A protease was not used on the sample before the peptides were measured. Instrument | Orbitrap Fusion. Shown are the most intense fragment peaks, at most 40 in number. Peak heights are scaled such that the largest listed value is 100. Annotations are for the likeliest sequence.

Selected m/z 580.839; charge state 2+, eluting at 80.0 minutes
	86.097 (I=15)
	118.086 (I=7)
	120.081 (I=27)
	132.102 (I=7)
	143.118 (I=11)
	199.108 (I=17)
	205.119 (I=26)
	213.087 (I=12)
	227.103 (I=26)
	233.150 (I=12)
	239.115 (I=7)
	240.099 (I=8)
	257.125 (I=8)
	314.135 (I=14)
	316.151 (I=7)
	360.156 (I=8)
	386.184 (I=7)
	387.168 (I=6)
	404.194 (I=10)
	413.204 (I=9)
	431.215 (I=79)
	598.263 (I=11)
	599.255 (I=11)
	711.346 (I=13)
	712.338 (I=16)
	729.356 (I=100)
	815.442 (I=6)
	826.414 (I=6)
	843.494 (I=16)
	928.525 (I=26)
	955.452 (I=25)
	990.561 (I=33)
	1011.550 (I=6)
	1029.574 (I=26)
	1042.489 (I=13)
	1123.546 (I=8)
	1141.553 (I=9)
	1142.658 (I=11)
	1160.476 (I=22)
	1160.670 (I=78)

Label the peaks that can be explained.
L/I immonium 86.097 | F immonium 120.081 | y1 132.102 | a2 143.118 | y2 233.150 | b8 815.442 | y8 843.494 | b9 928.525 | y9 990.561 | b10 1029.574 | parent 1160.670

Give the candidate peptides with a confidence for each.
GLFGNKPTLTL - secure, 99%
Likely also present: QQFPDIPESV, 2+, precursor 580.29. Ions: y1 118.086 | y2 205.119 | b2 257.125 | b3 404.194 | y4 431.215 | b6 729.356 | b7 826.414 | b8 955.452 | b9 1042.489